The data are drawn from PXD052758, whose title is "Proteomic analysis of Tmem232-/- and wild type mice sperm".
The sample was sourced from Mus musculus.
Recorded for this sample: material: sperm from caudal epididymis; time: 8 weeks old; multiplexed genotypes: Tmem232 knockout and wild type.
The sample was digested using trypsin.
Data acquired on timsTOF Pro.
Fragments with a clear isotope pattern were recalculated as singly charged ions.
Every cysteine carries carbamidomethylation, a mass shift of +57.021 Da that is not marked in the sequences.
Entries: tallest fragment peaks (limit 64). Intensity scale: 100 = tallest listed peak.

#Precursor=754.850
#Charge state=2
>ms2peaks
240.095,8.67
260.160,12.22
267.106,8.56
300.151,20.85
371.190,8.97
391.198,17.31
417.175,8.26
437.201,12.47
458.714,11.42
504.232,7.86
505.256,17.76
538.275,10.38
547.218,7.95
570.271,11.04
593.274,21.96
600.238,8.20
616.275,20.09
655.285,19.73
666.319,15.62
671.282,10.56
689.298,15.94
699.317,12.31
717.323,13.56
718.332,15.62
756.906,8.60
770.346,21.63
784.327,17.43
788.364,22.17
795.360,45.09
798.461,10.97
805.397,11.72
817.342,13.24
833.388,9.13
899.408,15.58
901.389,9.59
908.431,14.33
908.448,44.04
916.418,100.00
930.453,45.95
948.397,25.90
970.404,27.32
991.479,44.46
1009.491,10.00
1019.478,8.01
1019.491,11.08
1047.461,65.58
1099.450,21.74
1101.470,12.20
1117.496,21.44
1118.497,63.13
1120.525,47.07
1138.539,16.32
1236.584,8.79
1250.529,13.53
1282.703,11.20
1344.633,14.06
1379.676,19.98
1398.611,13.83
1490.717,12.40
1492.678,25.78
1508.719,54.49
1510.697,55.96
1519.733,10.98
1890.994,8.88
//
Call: VAMQDATAQMAMLQ - 99%
PTMs: none | Theoretical neutral mass: 1507.6833 Da | Organism: Mus musculus | Observed mass: 1507.685 Da | Order not fixed by the main ion series: V1-A6, L13-Q14
Fragment assignments: 260.160 = y2, 391.198 = y3, 593.274 = y5, 616.275 = b6, 699.317 = b7-H2O, 717.323 = b7, 770.346 = b8-H2O, 788.364 = b8, 916.418 = b9, 1047.461 = b10, 1101.470 = b11-NH3, 1118.497 = b11